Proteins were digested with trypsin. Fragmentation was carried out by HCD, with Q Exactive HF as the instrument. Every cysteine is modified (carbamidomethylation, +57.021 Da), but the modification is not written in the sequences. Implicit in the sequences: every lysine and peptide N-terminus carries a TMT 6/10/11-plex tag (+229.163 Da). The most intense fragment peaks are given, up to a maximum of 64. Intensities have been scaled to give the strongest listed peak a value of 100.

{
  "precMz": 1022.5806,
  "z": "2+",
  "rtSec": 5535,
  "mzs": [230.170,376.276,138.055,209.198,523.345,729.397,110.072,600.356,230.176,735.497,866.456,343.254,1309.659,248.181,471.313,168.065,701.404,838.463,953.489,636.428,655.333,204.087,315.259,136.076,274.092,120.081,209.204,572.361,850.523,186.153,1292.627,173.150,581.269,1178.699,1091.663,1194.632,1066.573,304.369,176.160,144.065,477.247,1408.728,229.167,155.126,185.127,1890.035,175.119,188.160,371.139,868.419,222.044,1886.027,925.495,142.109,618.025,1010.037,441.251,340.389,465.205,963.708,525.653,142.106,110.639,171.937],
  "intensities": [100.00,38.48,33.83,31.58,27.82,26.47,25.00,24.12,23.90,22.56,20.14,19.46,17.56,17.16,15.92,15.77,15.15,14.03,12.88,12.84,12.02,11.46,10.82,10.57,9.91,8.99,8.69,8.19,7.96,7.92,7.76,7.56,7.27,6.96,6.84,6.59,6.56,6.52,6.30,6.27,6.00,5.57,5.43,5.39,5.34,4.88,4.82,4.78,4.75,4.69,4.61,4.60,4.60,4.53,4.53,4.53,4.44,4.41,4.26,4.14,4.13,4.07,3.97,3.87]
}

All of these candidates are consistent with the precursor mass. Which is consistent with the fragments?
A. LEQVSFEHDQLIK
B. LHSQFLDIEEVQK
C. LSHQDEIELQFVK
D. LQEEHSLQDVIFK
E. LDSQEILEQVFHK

D, that is, LQEEHSLQDVIFK. Counting the matched b and y ions gives 3 for A, 2 for B, 2 for C, 19 for D and 2 for E.

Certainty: 99%
Fragment ions:
230.170  cleaved tag
376.276  y1
523.345  y2
729.397  b4
110.072  immonium H
600.356  b3
735.497  y4
866.456  b5
343.254  b1
1309.659  b9
471.313  b2
701.404  a4
838.463  a5
953.489  b6
636.428  y3
655.333  b9++
315.259  a1
120.081  immonium F
572.361  a3
850.523  y5
1292.627  b9-NH3
1178.699  y8
1091.663  y7
1194.632  b8
1066.573  b7
477.247  b6++
1408.728  b10
925.495  a6